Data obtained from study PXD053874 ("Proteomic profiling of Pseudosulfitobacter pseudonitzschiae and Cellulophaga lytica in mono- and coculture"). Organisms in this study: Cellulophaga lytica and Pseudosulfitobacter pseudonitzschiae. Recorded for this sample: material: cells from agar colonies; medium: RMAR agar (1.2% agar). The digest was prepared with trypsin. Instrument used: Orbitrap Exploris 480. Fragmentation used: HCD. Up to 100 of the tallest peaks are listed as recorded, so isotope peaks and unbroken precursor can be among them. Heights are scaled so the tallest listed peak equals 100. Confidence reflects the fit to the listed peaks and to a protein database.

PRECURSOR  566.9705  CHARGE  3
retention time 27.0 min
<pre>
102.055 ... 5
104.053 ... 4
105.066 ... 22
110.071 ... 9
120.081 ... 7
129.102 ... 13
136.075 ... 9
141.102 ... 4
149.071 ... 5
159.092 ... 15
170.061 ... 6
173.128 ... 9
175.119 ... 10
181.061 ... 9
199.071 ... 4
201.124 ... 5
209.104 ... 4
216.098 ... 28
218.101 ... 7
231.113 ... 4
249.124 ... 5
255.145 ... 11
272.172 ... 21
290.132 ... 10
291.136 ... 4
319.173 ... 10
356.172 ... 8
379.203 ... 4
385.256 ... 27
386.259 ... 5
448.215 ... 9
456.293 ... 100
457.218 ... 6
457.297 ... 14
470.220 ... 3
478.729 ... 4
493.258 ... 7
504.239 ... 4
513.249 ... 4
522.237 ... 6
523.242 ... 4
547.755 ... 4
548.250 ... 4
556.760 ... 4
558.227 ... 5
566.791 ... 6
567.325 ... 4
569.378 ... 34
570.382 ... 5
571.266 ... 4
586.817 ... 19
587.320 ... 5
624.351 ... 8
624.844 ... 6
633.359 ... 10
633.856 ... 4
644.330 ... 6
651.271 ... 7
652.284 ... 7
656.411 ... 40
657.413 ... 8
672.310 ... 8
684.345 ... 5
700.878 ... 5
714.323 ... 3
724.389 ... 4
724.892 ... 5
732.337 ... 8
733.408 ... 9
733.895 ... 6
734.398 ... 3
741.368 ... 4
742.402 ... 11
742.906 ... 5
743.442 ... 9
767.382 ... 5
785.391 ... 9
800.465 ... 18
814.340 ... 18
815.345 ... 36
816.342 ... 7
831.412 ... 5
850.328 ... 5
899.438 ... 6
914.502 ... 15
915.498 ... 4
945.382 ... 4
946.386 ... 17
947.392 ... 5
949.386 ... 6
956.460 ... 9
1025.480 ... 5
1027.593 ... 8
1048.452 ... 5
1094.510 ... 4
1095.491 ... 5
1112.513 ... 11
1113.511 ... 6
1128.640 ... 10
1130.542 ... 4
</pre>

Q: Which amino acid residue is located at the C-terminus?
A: Arginine (R).

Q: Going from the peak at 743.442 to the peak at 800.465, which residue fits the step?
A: They sit 57.023 apart, and that matches glycine (G) (residue mass 57.021).

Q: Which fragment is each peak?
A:
175.119 → y1 +R
272.172 → y2 +P
385.256 → y3 +L
456.293 → y4 +A
569.378 → y5 +L
656.411 → y6 +S
743.442 → y7 +S
800.465 → y8 +G
914.502 → y9 +N
1027.593 → y10 +L
1128.640 → y11 +T
633.359 → y12(2+) +H
742.402 → y14(2+) +FA
216.098 → b2 +SQ
571.266 → b5 +FAH
672.310 → b6 +T
785.391 → b7 +L
899.438 → b8 +N
956.460 → b9 +G
478.729 → b9(2+)
255.145 → y2-17
624.351 → y12-18(2+)
624.844 → y12-17(2+)
733.408 → y14-18(2+)
733.895 → y14-17(2+)
199.071 → b2-17
767.382 → b7-18
470.220 → b9-17(2+)
1025.480 → b10-18
513.249 → b10-18(2+)
1112.513 → b11-18
556.760 → b11-18(2+)
173.128 → internal SL-28
201.124 → internal SL
209.104 → internal AH
356.172 → internal FAH
457.218 → internal FAHT
110.071 → Imm-H
120.081 → Imm-F
386.259 → y3 13C
457.297 → y4 13C
570.382 → y5 13C
633.856 → y12(2+) 13C
657.413 → y6 13C
734.398 → y14-17(2+) 13C
742.906 → y14(2+) 13C
915.498 → y9 13C
1113.511 → b11-18 13C

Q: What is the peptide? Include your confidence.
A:
  SQFAHTLNGSSLALPR, probability 99%

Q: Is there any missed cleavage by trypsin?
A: Missed sites: 0.